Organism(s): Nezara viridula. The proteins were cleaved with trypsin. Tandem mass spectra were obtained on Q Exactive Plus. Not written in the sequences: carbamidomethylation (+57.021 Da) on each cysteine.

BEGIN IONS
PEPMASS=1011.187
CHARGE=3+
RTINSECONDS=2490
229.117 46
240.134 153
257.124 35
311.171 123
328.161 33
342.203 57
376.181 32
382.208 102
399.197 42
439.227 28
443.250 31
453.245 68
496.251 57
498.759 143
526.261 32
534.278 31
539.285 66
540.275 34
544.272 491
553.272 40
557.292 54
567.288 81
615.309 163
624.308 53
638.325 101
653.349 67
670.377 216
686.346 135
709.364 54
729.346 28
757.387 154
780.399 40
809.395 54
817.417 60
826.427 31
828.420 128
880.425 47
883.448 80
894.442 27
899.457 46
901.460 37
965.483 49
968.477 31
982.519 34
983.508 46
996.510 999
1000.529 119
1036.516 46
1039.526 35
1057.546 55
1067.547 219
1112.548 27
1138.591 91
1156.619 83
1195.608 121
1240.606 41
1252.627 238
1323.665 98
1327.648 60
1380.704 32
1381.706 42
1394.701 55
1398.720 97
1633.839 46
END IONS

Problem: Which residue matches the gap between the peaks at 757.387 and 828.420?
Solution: Subtraction gives 71.033, which matches the residue mass of alanine (A) (71.037).

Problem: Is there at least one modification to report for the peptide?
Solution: No.

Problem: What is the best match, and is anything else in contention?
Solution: DLITNISSGVGVGGGAPAAAAGGAAPAAAAAPAGGDK
Est. probability: 0.99

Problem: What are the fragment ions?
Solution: b2 (229.117); int APA (240.134); int AAGG (257.124); int APAA (311.171); b3 (342.203); y4 (376.181); int PAAAA (382.208); int PAAAAG (439.227); b4 (443.250); int PAAAAA (453.245); y12++ (498.759); y6-H2O (526.261); y13++ (534.278); b5-H2O (539.285); y6 (544.272); b5 (557.292); y7 (615.309); b6-NH3 (653.349); b6 (670.377); y8 (686.346); y9 (757.387); y21++ (817.417); b8-H2O (826.427); y10 (828.420); b9-H2O (883.448); y11 (899.457); b9 (901.460); b10-H2O (982.519); b10-NH3 (983.508); y12 (996.510); b10 (1000.529); b11 (1057.546); y13 (1067.547); y14 (1138.591); b12 (1156.619); y15 (1195.608); y16 (1252.627); y17 (1323.665); b16-H2O (1380.704); b16-NH3 (1381.706); y18 (1394.701); b16 (1398.720); y21 (1633.839)

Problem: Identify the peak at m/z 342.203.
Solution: The peak at m/z 342.203 belongs to b3, i.e. the first 3 residues (DLI), charge 1+.

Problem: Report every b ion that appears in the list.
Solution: b2, b3, b4, b5, b6, b9, b10, b11, b12 and b16.

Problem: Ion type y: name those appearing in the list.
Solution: y4, y6, y7, y8, y9, y10, y11, y12, y13, y14, y15, y16, y17, y18 and y21.

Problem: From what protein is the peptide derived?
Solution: Large ribosomal subunit protein P1 (NEZAVI_LOCUS7586, A0A9P0MP78), residues 57 to 93.